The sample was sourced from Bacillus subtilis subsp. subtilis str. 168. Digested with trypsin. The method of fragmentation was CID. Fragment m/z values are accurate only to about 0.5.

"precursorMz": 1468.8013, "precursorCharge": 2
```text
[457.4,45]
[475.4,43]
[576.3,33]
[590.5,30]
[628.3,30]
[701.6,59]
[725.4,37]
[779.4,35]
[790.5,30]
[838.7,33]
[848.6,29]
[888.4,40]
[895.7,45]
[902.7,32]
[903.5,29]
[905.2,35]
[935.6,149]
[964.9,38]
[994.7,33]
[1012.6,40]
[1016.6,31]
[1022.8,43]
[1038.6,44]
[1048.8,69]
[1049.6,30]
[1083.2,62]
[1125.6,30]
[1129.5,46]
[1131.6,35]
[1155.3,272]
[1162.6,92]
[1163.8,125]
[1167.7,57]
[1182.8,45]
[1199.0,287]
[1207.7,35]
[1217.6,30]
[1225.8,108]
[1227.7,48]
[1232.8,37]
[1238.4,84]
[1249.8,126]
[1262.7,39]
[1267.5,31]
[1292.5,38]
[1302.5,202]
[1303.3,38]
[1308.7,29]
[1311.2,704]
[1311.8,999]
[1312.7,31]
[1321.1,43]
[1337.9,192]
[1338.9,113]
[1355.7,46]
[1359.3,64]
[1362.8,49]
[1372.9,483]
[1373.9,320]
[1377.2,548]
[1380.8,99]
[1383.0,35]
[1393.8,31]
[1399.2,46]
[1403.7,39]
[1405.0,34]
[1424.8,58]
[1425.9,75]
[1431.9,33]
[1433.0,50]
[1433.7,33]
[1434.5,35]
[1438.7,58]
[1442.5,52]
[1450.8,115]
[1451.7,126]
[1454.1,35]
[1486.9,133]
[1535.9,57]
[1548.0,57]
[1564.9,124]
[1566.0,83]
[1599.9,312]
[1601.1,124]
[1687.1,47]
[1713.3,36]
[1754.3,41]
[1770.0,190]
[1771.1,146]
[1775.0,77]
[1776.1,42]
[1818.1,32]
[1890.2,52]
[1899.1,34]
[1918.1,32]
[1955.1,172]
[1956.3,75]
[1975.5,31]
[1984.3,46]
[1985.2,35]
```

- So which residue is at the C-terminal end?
  Lysine, i.e. K.

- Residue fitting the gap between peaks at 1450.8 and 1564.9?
  The spacing comes out at 114.1. That corresponds to asparagine (N), residue mass 114.0.

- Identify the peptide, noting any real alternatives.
  * AIMPGASPIGSGQGILNPLNLSFIIEQAK: near certain, 99%

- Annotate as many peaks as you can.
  {"457.4": "y4-H2O+", "475.4": "y4+", "628.3": "b7+", "701.6": "y6+", "725.4": "b8+", "838.7": "b9+", "848.6": "y7+", "895.7": "b10+", "935.6": "y8+", "1048.8": "y9+", "1049.6": "y9+ iso1", "1155.3": "y22++", "1162.6": "y10+", "1167.7": "b13+", "1199.0": "y23++", "1207.7": "b14-NH3+", "1302.5": "y26-H2O++", "1311.2": "y26++", "1337.9": "b15+", "1338.9": "b15+ iso1", "1355.7": "y12-NH3+", "1372.9": "y12+", "1373.9": "y12+ iso1", "1377.2": "y27++", "1450.8": "b16+", "1451.7": "b16+ iso1", "1486.9": "y13+", "1564.9": "b17+", "1566.0": "b17+ iso1", "1599.9": "y14+", "1601.1": "y14+ iso1", "1770.0": "y16+", "1771.1": "y16+ iso1", "1775.0": "b19+", "1776.1": "b19+ iso1", "1955.1": "y18+", "1956.3": "y18+ iso1"}

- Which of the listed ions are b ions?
  b7, b8, b9, b10, b13, b15, b16, b17 and b19.